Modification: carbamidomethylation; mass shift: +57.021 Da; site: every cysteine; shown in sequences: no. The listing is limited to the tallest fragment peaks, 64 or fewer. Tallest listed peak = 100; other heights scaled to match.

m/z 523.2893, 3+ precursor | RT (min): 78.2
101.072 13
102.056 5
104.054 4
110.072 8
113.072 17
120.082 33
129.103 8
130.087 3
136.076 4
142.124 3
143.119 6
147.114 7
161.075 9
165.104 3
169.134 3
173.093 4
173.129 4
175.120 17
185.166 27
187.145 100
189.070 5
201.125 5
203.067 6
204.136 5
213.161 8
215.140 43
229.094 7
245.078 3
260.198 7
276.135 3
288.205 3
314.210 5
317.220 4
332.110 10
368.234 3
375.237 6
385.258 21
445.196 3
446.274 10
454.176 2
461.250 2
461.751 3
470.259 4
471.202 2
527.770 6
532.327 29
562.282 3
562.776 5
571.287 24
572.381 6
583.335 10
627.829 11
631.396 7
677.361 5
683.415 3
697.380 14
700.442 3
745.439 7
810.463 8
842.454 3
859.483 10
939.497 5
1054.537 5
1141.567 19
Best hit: TLVISDELNHASIR (confident, 99%)
Mods: none; Molecular formula: C67H114N20O23; Calculated monoisotopic mass: 1566.8366 Da; Precursor mass error: +6.1 ppm; Share of listed intensity explained: 60%; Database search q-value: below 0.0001; Protein: serine C-palmitoyltransferase (LCB2, Q5AKV0); Observed mass: 1566.846 Da; Stretches of unproven order: T1-L2
Assigned peaks:
immonium E: 102.056
immonium H: 110.072
internal IS-CO: 173.129
y1: 175.120
internal LV-CO: 185.166
a2: 187.145
internal IS: 201.125
internal SD: 203.067
internal LV: 213.161
b2: 215.140
internal DE: 245.078
y2: 288.205
b3: 314.210
internal SDE: 332.110
y3: 375.237
internal ISDE: 445.196
y4: 446.274
y8-H2O^2: 461.250
y8-H2O^2 M+1: 461.751
y8^2: 470.259
y9^2: 527.770
y10-H2O^2: 562.282
y10-NH3^2: 562.776
y10^2: 571.287
y5: 583.335
y11^2: 627.829
y12^2: 677.361
y6: 697.380
y7: 810.463
y9: 1054.537
y10: 1141.567
Probably mixed in: GMNNVFPIR [z=2] - b2 189.070, y3 385.258, y4 532.327, y5 631.396, y6 745.439, y7 859.483

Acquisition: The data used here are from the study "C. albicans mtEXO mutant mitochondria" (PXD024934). Species sampled: Candida albicans. The sample: material: isolated mitochondria; extract: FASP trypsin digest. Proteolysis was carried out with trypsin. Instrument used: LTQ Orbitrap Elite. Fragmentation used: HCD.